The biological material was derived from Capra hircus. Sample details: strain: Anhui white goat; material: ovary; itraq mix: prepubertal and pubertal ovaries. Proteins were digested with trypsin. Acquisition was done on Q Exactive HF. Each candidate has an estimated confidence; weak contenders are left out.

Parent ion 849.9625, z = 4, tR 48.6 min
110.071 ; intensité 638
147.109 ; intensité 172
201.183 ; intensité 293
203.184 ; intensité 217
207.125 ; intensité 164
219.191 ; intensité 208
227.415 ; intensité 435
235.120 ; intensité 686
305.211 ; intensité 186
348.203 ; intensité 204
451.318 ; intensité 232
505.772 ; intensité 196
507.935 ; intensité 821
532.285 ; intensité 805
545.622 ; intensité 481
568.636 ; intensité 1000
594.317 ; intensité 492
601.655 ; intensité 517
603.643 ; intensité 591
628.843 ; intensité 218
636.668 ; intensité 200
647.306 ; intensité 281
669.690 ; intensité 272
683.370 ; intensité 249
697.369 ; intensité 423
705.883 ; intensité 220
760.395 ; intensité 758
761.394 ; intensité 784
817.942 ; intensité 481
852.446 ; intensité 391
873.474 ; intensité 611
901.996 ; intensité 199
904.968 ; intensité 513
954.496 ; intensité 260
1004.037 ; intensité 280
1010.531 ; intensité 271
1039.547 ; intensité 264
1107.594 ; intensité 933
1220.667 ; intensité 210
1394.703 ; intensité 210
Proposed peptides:
* [iTRAQ8plex]-K[iTRAQ8plex]TC[Carbamidomethyl]EEHQLC[Propionamide]VVAVLPHILDTGAAGR [fairly high]
Monoisotopic mass: 3395.8267 Da
Backbone bonds with an ion: 15 of 24
Stretches of unproven order: K1-E5, T20-R25
Peak identities:
ion	m/z
y6	532.285
y7	647.306
y8	760.395
y9	873.474
y10	1010.531
y10^2+	505.772
y11	1107.594
y12	1220.667
b5^2+	628.843
b6^2+	697.369
b7^2+	761.394
b7^3+	507.935
b8^2+	817.942
b8^3+	545.622
b9^2+	904.968
b9^3+	603.643
b10^2+	954.496
b10^3+	636.668
b11^2+	1004.037
b11^3+	669.690
b12^2+	1039.547
int. PH-CO	207.125
int. PH	235.120
int. LPH	348.203
immonium H	110.071
intact tag	305.211